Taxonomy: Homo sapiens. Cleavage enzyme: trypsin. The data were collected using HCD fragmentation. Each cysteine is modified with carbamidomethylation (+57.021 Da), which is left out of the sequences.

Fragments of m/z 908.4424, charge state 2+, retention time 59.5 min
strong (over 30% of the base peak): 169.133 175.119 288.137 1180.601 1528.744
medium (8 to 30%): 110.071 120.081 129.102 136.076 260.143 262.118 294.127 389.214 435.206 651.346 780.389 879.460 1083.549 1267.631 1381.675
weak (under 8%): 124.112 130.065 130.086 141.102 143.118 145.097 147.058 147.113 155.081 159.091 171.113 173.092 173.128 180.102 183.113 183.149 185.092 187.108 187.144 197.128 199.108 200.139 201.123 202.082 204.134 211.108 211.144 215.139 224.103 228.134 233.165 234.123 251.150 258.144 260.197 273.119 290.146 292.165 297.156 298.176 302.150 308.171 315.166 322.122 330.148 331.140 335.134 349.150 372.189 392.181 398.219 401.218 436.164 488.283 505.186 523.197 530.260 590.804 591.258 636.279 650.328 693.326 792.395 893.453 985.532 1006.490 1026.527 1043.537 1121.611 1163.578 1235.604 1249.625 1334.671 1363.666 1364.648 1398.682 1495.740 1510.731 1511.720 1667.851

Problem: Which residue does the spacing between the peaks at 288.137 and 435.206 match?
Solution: The gap amounts to 147.069; the matching residue is phenylalanine (F) at residue mass 147.068.

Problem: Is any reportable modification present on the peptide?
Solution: Yes, the peptide carries carbamylation on the N-terminus.

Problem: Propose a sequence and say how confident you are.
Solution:
1) (+43.01)-LMFNSPGFVEYVVDR (0.99)

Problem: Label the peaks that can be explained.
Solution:
120.081: F immonium
129.102: a1
136.076: Y immonium
155.081: internal-PG
175.119: y1
185.092: internal-SP
202.082: internal-NS
234.123: internal-FN-28
260.143: a2
262.118: internal-FN
273.119: y2-17
288.137: b2
290.146: y2
302.150: internal-PGF
331.140: internal-FNS-18
349.150: internal-FNS
372.189: y3-17
389.214: y3
392.181: internal-VEY
401.218: internal-PGFV
435.206: b3
488.283: y4
530.260: internal-PGFVE
590.804: y10^2
636.279: b5
651.346: y5
693.326: internal-PGFVEY
780.389: y6
879.460: y7
1026.527: y8
1083.549: y9
1163.578: y10-17
1180.601: y10
1249.625: y11-18
1267.631: y11
1363.666: y12-18
1364.648: y12-17
1381.675: y12
1510.731: y13-18
1511.720: y13-17
1528.744: y13

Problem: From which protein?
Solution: 26S proteasome non-ATPase regulatory subunit 5 (PSMD5, Q16401), residues 430 to 444.